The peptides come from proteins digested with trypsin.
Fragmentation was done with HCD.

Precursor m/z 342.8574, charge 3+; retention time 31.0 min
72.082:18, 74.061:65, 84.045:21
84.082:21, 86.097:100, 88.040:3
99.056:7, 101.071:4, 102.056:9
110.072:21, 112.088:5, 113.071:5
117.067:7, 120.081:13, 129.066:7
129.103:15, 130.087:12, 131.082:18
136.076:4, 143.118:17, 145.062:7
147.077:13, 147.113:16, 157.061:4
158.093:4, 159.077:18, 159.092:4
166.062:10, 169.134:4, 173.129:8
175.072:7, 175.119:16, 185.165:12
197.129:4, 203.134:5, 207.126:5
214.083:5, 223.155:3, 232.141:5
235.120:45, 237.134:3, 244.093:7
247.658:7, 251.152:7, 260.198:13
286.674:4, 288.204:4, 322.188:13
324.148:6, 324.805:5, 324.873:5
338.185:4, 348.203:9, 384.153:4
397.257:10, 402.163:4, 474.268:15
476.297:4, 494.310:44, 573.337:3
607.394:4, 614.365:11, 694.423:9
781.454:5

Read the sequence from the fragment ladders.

Neutral precursor mass: 1025.550 Da, from m/z 342.8574 at charge 3+.

y ladder from the C-terminus, baseline water + proton = 19.018:
y1 147.113: +128.095 = K
y2 260.198: +113.085 = L/I
y3 397.257: +137.059 = H
y4 494.310: +97.053 = P
y5 607.394: +113.084 = L/I
y6 694.423: +87.029 = S
y7 781.454: +87.031 = S
From the last y ion to the intact peptide (MH+): 245.10 = a stretch of undetermined residues

Together the steps give <245.10>SSLPHLK, with each open stretch written as its mass. Leu and Ile weigh the same, so both are written L.

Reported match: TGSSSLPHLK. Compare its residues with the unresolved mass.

TGS accounts for the 245.10 gap (calc. 245.101).
Total: 1025.551 Da calculated, 1025.550 Da from the precursor.

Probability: 0.99
Identified fragments:
L/I immonium	86.097
y1^2+	74.061
int PH	235.120
y4	494.310
K-NH3 immonium	84.082
H immonium	110.072
b2	159.077
a2	131.082
y1	147.113
y1-H2O	129.103
y2	260.198
int SS-CO	147.077
y1-NH3	130.087
y3	397.257
int LPH	348.203
y6	694.423
int GS	145.062
int SS	175.072
int HL	251.152
int GS-CO	117.067
y4^2+	247.658
y7	781.454
int PH-CO	207.126
int SS-H2O	157.061
y5	607.394
y4-H2O	476.297
b5-H2O	402.163
int HL-CO	223.155